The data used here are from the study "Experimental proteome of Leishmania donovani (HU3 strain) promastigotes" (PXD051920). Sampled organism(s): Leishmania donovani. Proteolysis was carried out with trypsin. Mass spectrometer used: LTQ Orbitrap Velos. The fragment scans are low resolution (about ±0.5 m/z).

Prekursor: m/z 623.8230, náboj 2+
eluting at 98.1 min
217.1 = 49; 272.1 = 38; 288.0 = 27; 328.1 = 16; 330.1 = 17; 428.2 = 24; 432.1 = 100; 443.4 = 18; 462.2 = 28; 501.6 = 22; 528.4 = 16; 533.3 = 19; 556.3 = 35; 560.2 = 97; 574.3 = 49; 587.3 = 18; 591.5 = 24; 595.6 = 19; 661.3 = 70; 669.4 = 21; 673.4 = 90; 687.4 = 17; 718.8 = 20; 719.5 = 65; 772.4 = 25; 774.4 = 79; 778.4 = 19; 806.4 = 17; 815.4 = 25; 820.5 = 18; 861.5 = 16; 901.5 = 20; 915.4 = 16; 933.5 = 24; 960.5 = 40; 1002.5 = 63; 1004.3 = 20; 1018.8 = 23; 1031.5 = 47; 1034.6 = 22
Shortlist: {"MITEVLQC[Carbamidomethyl]PR": "99%"}
Theoretical neutral mass: 1245.6210 Da
Precursor mass error: +8.4 ppm
Intensity explained: 47%
Bond coverage: 7 of 9
Precursor neutral mass: 1245.631 Da
Order taken from the database: M1-I2, P9-R10
Peak identities: 217.1 a2 | 272.1 y2 | 328.1 b3-H2O | 432.1 y3 | 556.3 b5-H2O | 560.2 y4 | 574.3 b5 | 669.4 b6-H2O | 673.4 y5 | 687.4 b6 | 772.4 y6 | 815.4 b7 | 901.5 y7 | 1002.5 y8